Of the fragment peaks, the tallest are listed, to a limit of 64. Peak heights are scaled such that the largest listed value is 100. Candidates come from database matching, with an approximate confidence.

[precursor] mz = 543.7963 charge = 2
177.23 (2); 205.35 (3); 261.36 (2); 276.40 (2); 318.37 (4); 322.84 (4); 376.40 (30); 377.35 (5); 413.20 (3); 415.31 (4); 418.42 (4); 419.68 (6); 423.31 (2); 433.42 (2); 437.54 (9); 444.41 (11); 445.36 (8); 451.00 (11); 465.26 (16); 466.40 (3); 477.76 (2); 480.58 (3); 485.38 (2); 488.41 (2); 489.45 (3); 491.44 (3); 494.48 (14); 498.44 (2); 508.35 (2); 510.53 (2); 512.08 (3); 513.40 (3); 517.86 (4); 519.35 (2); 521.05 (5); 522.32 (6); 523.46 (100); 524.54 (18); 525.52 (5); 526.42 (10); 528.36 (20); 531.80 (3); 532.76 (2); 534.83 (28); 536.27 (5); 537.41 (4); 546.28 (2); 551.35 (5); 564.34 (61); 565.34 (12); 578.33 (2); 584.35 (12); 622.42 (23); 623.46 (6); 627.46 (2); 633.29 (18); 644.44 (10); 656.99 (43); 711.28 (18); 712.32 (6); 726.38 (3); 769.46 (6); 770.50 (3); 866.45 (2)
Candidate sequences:
1. GEMFVFK(tmt) (probable, 95%)
Calculated mass: 1085.5782 Da
Backbone bonds with an ion: 5 of 6
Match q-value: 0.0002
Precursor neutral mass: 1085.578 Da
Order taken from the database: G1-E2
Interpreted peaks:
177.23 (2) (unknown); 205.35 (3) (unknown); 261.36 (2) (unknown); 276.40 (2) (unknown); 318.37 (4) (b3); 322.84 (4) (unknown); 376.40 (30) (y1); 377.35 (5) (y1 isotope); 413.20 (3) (unknown); 415.31 (4) (unknown); 418.42 (4) (unknown); 419.68 (6) (unknown); 423.31 (2) (unknown); 433.42 (2) (unknown); 437.54 (9) (unknown); 444.41 (11) (unknown); 445.36 (8) (unknown); 451.00 (11) (y5++); 465.26 (16) (b4); 466.40 (3) (b4 isotope); 477.76 (2) (unknown); 480.58 (3) (unknown); 485.38 (2) (unknown); 488.41 (2) (unknown); 489.45 (3) (unknown); 491.44 (3) (unknown); 494.48 (14) (unknown); 498.44 (2) (unknown); 508.35 (2) (unknown); 510.53 (2) (unknown); 512.08 (3) (unknown); 513.40 (3) (unknown); 517.86 (4) (unknown); 519.35 (2) (unknown); 521.05 (5) (unknown); 522.32 (6) (unknown); 523.46 (100) (y2); 524.54 (18) (y2 isotope); 525.52 (5) (unknown); 526.42 (10) (unknown); 528.36 (20) (unknown); 531.80 (3) (unknown); 532.76 (2) (unknown); 534.83 (28) (p-H2O++); 536.27 (5) (unknown); 537.41 (4) (unknown); 546.28 (2) (b5-H2O); 551.35 (5) (unknown); 564.34 (61) (b5); 565.34 (12) (b5 isotope); 578.33 (2) (unknown); 584.35 (12) (unknown); 622.42 (23) (y3); 623.46 (6) (y3 isotope); 627.46 (2) (unknown); 633.29 (18) (unknown); 644.44 (10) (unknown); 656.99 (43) (unknown); 711.28 (18) (b6); 712.32 (6) (b6 isotope); 726.38 (3) (unknown); 769.46 (6) (y4); 770.50 (3) (y4 isotope); 866.45 (2) (unknown)

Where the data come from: Sampled organism(s): Mus musculus. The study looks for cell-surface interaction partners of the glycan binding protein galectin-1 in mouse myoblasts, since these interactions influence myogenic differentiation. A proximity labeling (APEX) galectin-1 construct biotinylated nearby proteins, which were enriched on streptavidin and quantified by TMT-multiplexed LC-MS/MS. Protein cleavage by trypsin. The mass spectrometer used was Orbitrap Fusion, with CID as the fragmentation method. The fragment scans are low resolution (about ±0.5 m/z).